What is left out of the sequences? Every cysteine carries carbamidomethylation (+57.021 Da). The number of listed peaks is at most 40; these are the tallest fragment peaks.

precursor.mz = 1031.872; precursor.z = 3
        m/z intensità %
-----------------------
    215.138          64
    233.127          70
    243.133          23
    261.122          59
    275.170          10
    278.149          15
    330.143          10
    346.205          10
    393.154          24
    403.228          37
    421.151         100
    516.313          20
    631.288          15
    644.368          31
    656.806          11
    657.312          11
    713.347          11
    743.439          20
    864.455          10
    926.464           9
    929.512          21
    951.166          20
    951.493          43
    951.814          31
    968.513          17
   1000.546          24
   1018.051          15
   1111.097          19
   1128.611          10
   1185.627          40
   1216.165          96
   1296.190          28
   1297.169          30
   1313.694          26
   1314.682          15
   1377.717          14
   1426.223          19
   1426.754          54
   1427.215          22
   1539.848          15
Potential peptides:
  ELPYCPLWVSATHLLQGQAWVQLGAQK (99%)
Modified residues: only the fixed ones; Chemical formula: C143H217N37O38S; Share of listed intensity explained: 86%; Bonds covered: 20 of 26; Source protein: Fanconi anemia group G protein (FANCG, O15287); Precursor neutral mass: 3092.594 Da; Residues whose order the peaks leave open: E1-L2, P6-L7, S10-H13, Q26-K27
Assignments: 275.17 -> y2, 346.21 -> y3, 403.23 -> y4, 516.31 -> y5, 644.37 -> y6, 743.44 -> y7, 929.51 -> y8, 1000.55 -> y9, 1128.61 -> y10, 1185.63 -> y11, 1313.69 -> y12, 1426.75 -> y13, 1539.85 -> y14, 968.51 -> y18^2, 1018.05 -> y19^2, 1111.10 -> y20^2, 1216.17 -> y22^2, 1296.19 -> y23^2, 1377.72 -> y24^2, 1426.22 -> y25^2, 951.17 -> y25^3, 243.13 -> b2, 215.14 -> a2, 233.13 -> internal PY-CO, 261.12 -> internal PY, 421.15 -> internal PYC, 631.29 -> internal PYCPL, 951.49 -> y25^3 iso1, 951.81 -> y25^3 iso2, 1314.68 -> y12 iso1

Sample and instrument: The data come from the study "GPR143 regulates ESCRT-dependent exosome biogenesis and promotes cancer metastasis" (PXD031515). The sample derives from Homo sapiens. Acquisition instrument: Q Exactive.